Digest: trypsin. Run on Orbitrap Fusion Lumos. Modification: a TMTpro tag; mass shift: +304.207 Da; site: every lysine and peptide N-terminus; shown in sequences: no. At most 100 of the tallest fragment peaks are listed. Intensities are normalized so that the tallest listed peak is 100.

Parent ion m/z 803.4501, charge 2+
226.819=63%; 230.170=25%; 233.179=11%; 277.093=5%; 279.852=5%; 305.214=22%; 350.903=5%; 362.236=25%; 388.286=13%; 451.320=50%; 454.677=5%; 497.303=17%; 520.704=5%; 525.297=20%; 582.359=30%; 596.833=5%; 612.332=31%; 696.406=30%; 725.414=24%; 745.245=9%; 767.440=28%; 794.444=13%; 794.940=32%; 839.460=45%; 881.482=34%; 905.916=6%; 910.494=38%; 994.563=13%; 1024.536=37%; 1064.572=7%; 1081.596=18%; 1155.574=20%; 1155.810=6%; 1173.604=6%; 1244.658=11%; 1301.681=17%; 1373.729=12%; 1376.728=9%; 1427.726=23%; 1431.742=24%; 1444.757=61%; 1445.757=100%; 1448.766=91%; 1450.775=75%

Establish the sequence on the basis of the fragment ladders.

The uncharged mass of the precursor at m/z 803.4501 (2+) is 1604.886 Da.

y ladder as read from the C-terminus, with water plus a proton (19.018) as the base:
y1 451.320: +432.302 = K(+304.21)
y2 582.359: +131.039 = M
y3 696.406: +114.047 = N
y4 767.440: +71.034 = A
y5 881.482: +114.042 = N
y6 994.563: +113.081 = L/I
y7 1081.596: +87.033 = S
y8 1244.658: +163.062 = Y
Mass difference, last y ion to MH+: 361.23 = G with the terminal +304.21

b ions: N-terminus first, starting mass one proton (1.007):
b1 362.236: +361.229 = G with the terminal +304.21
b2 525.297: +163.061 = Y
b3 612.332: +87.035 = S
b4 725.414: +113.082 = L/I
b5 839.460: +114.046 = N
b6 910.494: +71.034 = A
b7 1024.536: +114.042 = N
b8 1155.574: +131.038 = M
The last b ion falls 432.31 short of MH+ minus water, which corresponds to K(+304.21)

Answer: the peptide is GYSLNANMK, with calculated mass 1604.884 Da. The masses do not tell L from I, so that choice is not read from the ladders.

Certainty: secure, 99%
Fragment matches: {"305.214": "cleaved tag", "362.236": "b1+", "451.320": "y1+", "497.303": "a2+", "525.297": "b2+", "582.359": "y2+", "612.332": "b3+", "696.406": "y3+", "725.414": "b4+", "767.440": "y4+", "794.444": "precursor-H2O++", "794.940": "precursor-NH3++", "839.460": "b5+", "881.482": "y5+", "910.494": "b6+", "994.563": "y6+", "1024.536": "b7+", "1064.572": "y7-NH3+", "1081.596": "y7+", "1155.574": "b8+", "1244.658": "y8+"}